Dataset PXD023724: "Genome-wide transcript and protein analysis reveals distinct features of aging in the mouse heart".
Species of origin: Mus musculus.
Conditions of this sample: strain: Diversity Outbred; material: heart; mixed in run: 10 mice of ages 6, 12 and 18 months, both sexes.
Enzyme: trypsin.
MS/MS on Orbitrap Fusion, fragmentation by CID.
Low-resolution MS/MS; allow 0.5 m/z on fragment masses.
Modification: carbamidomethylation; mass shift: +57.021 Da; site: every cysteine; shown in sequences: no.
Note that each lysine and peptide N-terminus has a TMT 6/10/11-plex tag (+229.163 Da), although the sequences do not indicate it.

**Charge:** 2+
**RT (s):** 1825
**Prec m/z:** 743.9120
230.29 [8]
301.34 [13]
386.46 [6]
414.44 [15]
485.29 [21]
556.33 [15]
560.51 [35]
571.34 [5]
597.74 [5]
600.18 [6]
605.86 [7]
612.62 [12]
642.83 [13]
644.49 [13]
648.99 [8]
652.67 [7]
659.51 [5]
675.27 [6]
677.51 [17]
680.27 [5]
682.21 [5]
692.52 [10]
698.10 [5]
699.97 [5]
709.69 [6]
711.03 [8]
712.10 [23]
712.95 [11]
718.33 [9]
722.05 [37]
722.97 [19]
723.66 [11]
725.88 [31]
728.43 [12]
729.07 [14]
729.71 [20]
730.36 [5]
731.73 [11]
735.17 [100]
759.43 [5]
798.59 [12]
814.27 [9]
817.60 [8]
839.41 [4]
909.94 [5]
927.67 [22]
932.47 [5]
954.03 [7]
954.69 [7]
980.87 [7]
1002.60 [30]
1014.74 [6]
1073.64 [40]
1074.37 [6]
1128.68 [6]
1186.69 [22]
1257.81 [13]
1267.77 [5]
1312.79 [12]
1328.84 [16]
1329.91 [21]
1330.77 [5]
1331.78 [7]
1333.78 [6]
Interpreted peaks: 301.34 is b1, 386.46 is a2, 414.44 is b2, 485.29 is b3, 556.33 is b4, 560.51 is y5, 735.17 is prec-H2O++, 798.59 is b6, 817.60 is y7, 927.67 is b7, 1002.60 is y9, 1014.74 is b8, 1073.64 is y10, 1128.68 is b9, 1186.69 is y11, 1312.79 is b11
First choice: ALAANQESNIAR
Est. probability: 0.99
Mods: only the fixed ones
Chemical formula: C59[13C]4H108N19[15N]O21
Calculated mass: 1485.8102 Da
Intensity explained: 43%
Bonds covered: 10 of 11
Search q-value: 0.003
From protein: Junctophilin-2 (Jph2, Q9ET78)
Location: 399-410
Taxon: Mus musculus
Measured neutral mass: 1485.809 Da
Cleavage: one end was not made by the enzyme
Order not fixed by the main ion series: I10-A11